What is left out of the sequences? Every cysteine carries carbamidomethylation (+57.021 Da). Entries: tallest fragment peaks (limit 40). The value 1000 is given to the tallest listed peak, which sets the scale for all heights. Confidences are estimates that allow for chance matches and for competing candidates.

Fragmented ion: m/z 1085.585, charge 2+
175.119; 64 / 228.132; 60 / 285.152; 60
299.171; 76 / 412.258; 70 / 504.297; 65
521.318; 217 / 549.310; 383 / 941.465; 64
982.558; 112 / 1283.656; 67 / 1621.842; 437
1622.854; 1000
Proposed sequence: GVALAHPELSVDLENHVITR [60%]; alternatively anything else [40%]
Fragment matches: y1 (175.119) | b3 (228.132) | a6 (521.318) | b6 (549.310) | y14 (1621.842)

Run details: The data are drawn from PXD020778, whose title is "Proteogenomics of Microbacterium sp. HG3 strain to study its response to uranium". In terms of species, the sample is from Microbacterium sp. Conditions of this sample: strain: HG3. Protein digestion was performed with trypsin. Instrument of acquisition: Q Exactive HF.